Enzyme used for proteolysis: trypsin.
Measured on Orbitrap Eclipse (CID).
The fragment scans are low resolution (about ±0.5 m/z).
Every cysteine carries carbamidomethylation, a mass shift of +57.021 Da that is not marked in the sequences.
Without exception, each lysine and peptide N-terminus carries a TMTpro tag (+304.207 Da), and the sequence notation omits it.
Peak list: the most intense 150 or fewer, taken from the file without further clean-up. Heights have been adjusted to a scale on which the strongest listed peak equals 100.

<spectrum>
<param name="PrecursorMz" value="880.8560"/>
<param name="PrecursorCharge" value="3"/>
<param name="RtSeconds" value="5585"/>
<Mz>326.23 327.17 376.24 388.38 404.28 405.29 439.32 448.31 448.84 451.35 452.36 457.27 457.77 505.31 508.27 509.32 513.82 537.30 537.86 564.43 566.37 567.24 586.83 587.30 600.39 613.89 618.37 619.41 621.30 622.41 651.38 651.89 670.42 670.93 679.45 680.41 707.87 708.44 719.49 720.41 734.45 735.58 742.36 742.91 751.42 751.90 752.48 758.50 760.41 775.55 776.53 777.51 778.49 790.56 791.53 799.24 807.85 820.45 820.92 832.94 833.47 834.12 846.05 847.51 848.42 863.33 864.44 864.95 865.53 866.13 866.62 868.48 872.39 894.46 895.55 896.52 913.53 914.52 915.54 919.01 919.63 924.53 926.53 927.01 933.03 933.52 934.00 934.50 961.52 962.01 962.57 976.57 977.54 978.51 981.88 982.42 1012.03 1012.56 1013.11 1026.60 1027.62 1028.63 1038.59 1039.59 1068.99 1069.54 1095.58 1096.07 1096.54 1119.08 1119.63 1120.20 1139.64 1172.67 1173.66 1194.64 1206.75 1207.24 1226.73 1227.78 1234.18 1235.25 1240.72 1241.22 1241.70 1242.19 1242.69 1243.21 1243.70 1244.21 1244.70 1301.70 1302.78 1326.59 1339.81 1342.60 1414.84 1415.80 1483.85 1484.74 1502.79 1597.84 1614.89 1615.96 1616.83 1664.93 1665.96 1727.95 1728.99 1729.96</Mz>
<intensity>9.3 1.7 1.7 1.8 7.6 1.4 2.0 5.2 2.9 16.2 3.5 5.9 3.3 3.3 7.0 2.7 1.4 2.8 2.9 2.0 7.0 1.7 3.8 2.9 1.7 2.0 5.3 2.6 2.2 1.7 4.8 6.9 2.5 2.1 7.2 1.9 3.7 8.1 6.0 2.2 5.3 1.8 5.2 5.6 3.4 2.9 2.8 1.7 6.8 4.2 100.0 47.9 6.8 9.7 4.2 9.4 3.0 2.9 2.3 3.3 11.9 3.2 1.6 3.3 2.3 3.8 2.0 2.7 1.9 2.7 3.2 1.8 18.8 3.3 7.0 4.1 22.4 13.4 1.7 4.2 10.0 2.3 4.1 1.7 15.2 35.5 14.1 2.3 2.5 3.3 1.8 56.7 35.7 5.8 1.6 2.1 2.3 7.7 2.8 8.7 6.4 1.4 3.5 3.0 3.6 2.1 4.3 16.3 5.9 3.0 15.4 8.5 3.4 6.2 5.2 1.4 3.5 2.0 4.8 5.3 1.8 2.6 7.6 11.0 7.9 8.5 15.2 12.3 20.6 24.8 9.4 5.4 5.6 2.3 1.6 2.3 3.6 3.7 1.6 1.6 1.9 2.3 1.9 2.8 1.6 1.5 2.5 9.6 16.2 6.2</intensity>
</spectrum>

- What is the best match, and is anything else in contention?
  VTLTAGEPVEISLLHPLDK
How sure: secure, 99%

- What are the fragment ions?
  451.35: y1 +K | 566.37: y2 +D | 679.45: y3 +L | 776.53: y4 +P | 913.53: y5 +H | 1026.60: y6 +L | 1139.64: y7 +L | 1226.73: y8 +S | 1339.81: y9 +I | 670.42: y9(2+) | 833.47: y12(2+) +PVE | 961.52: y15(2+) +AGE | 1119.63: y18(2+) +TLT | 404.28: b1 +V | 505.31: b2 +T | 618.37: b3 +L | 719.49: b4 +T | 790.56: b5 +A | 847.51: b6 +G | 976.57: b7 +E | 1172.67: b9 +PV | 586.83: b9(2+) | 1301.70: b10 +E | 651.38: b10(2+) | 1414.84: b11 +I | 751.42: b12(2+) +S | 1614.89: b13 +L | 1727.95: b14 +L | 933.52: b15(2+) +H | 1096.07: b18(2+) +PLD | 895.55: y5-H2O | 799.24: b13-H2O(2+) | 405.29: b1+i | 452.36: y1+i | 567.24: y2+i | 619.41: b3+i | 680.41: y3+i | 720.41: b4+i | 777.51: y4+i | 791.53: b5+i | 848.42: b6+i | 914.52: y5+i | 977.54: b7+i | 1027.62: y6+i | 1173.66: b9+i | 1302.78: b10+i | 1415.80: b11+i

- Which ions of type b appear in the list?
  b1, b2, b3, b4, b5, b6, b7, b9, b10, b11, b12, b13, b14, b15 and b18.